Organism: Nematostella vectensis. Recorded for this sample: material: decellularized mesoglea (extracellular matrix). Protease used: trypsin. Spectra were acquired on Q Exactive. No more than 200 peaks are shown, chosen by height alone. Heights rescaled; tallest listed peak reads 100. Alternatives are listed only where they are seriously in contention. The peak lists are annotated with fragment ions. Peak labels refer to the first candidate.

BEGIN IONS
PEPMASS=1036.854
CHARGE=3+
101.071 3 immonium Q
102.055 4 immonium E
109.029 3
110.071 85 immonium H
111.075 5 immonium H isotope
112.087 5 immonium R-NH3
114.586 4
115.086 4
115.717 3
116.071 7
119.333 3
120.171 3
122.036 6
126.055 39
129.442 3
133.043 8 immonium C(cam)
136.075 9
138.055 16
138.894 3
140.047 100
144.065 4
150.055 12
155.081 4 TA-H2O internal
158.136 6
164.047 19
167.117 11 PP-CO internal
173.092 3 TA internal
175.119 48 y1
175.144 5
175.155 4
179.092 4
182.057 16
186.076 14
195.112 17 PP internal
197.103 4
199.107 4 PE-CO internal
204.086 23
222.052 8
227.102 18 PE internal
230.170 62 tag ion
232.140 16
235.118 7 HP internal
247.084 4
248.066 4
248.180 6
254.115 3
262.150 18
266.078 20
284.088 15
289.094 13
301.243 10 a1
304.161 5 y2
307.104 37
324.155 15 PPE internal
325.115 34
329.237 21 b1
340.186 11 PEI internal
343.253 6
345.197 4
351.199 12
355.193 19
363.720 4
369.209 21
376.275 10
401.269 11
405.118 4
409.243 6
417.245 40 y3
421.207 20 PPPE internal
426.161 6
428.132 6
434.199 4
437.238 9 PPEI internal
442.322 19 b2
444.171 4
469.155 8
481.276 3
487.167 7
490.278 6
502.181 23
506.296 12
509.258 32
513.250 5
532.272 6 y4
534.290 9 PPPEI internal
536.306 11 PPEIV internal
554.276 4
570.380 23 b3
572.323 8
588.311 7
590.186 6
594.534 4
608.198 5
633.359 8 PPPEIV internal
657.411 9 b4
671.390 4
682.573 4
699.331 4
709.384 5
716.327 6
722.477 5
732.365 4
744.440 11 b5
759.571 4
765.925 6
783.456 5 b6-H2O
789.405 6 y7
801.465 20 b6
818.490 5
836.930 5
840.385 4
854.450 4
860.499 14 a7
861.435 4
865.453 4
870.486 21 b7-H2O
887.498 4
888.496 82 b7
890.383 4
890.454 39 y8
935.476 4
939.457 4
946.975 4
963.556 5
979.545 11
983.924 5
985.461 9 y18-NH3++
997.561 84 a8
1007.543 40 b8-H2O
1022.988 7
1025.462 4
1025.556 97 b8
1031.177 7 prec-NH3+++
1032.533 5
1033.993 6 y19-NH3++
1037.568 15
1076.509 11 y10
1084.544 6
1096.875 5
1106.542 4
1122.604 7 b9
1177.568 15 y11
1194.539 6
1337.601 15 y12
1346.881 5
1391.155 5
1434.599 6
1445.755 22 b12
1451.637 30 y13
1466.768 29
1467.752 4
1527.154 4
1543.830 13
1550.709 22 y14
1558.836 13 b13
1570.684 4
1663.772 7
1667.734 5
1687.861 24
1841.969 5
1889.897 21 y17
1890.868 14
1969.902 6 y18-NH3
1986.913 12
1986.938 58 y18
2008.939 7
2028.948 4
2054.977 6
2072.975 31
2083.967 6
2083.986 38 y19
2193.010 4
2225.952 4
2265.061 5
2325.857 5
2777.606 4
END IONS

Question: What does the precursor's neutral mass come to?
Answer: 3107.540 Da = 3 × (m/z − 1.00728).

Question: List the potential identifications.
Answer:
1. [TMT6plex]-VIQSSGSHPPPEIVNC[Carbamidomethyl]TADTGTVDLER - 0.99

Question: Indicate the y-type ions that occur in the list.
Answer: y1, y2, y3, y4, y7, y8, y10, y11, y12, y13, y14, y17, y18 and y19.

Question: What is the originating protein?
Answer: Protein kinase domain-containing protein (NEMVEDRAFT_v1g237729, A7REV8), residues 1274 to 1300.

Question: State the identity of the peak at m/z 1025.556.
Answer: m/z 1025.556 corresponds to b8, i.e. the first 8 residues (VIQSSGSH), charge 1+.

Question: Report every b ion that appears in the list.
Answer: b1, b2, b3, b4, b5, b6, b7, b8, b9, b12 and b13.